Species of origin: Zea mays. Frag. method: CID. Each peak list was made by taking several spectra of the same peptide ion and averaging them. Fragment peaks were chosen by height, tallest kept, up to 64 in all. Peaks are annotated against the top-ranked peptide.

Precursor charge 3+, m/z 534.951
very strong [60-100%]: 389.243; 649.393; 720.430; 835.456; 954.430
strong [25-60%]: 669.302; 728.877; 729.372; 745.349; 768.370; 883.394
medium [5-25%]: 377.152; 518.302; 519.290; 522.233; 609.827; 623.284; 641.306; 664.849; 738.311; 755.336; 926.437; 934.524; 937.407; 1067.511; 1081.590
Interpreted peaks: 389.24 y3, 518.30 y4-H2O, 519.29 y4-NH3, 522.23 b5, 609.83 y10++, 641.31 a6, 649.39 y5, 664.85 y11-H2O++, 669.30 b6, 720.43 y6, 728.88 y12-H2O++, 729.37 y12-NH3++, 768.37 b7, 835.46 y7, 883.39 b8, 926.44 a9, 934.52 y8, 937.41 b9-NH3, 954.43 b9, 1067.51 b10, 1081.59 y9
Top candidate: GAQQHFVDALFTLR (99%)
Mods: none
Calculated mass: 1601.8314 Da
Explained intensity: 89%